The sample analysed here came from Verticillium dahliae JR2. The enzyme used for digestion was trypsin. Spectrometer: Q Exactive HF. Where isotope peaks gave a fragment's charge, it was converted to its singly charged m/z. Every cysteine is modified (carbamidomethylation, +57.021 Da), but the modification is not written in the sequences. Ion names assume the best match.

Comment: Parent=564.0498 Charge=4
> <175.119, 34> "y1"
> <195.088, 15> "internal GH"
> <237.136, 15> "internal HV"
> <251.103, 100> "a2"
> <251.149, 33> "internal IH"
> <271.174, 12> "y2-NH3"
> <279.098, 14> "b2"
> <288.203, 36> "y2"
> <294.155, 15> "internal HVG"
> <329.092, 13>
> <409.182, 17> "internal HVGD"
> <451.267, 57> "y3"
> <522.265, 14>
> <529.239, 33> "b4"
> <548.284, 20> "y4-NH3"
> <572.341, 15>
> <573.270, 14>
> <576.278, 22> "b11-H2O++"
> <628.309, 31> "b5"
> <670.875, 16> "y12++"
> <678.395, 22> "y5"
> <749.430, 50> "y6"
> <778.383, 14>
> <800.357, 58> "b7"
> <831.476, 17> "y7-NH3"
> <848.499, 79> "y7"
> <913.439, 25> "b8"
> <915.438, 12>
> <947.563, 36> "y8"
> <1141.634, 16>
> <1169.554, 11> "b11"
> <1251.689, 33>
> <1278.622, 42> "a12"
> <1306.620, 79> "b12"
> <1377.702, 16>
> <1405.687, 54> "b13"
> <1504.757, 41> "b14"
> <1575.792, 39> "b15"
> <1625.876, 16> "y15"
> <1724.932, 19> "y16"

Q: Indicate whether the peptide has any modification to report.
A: Negative.

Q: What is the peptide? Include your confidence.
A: DYIHVGDLAQGHVVALNYLR (0.99)

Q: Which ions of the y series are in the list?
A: y1, y2, y3, y5, y6, y7, y8, y12, y15 and y16.

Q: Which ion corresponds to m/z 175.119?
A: It is y1 at m/z 175.119: the last residue (R), charge 1+.